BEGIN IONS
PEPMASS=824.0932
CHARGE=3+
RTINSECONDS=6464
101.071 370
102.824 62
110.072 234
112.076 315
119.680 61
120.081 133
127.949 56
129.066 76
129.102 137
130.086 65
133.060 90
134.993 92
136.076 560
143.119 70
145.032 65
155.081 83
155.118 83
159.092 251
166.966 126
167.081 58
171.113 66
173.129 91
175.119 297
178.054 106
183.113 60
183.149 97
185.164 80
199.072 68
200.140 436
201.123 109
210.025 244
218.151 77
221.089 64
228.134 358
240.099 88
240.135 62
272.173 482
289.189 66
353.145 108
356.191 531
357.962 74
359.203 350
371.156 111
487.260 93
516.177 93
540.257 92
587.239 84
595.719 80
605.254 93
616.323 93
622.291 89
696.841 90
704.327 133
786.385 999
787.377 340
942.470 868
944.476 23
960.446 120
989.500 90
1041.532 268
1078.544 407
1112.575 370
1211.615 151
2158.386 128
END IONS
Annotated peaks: {"y1 +R": 175.119, "y2 +P": 272.173, "y3 +S": 359.203, "y4 +Q": 487.260, "y7 +GNQ": 786.385, "y8 +K[Formyl]": 942.470, "y9 +V": 1041.532, "y10 +A": 1112.575, "b2 +NL": 228.134, "b3 +Q": 356.191, "b9": 960.446, "a2": 200.140, "internal AV-CO": 143.119, "internal PG": 155.081, "internal AV": 171.113, "internal SL-CO": 173.129, "internal SL-H2O": 183.113, "internal SL": 201.123, "internal PGSE": 371.156, "internal PGSEYA": 605.254, "Q immonium": 101.071, "Y immonium": 136.076}
Putative IDs:
1. NLQPGSEYAVSLVAVK[Formyl]GNQQSPR 90%
Theoretical neutral mass: 2469.2612 Da
Mass error: -1.4 ppm
Explained intensity: 58%
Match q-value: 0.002
Order taken from the database: N1-L2, P4-A9, V10-V13, G17-Q19

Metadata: The proteins had been digested by trypsin. Spectra were acquired on Q Exactive HF.